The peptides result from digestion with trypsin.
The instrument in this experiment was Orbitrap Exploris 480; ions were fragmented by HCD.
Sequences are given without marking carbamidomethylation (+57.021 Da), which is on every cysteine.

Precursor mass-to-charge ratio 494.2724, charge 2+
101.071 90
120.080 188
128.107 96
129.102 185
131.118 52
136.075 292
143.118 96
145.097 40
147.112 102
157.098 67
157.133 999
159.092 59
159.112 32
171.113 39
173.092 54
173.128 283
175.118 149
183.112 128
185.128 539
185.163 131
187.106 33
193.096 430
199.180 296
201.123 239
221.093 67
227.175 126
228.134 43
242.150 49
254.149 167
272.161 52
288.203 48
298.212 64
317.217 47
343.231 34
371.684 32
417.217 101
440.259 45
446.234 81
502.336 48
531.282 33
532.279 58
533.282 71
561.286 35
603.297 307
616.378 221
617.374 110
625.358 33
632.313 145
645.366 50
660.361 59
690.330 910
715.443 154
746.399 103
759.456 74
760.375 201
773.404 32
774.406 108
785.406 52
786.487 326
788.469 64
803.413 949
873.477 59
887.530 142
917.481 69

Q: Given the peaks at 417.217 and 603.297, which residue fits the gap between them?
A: Subtraction gives 186.080, which matches the residue mass of tryptophan (W) (186.079).

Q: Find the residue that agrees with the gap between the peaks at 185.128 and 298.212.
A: The interval measures 113.084 and matches leucine or isoleucine (L/I), residue mass 113.084.

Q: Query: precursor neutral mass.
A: 986.530 Da, calculated as (m/z − 1.00728) × 2.

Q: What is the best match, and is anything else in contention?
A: AILSWNQR
Conf.: 95%
Other possibilities: none close

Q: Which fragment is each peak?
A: Q immonium = 101.07, a2 = 157.13, W immonium = 159.09, internal LS-CO = 173.13, y1 = 175.12, internal LS-H2O = 183.11, b2 = 185.13, internal IL-CO = 199.18, internal LS = 201.12, internal IL = 227.18, b3 = 298.21, y3 = 417.22, y4 = 603.30, y5 = 690.33, y6-H2O = 785.41, y6 = 803.41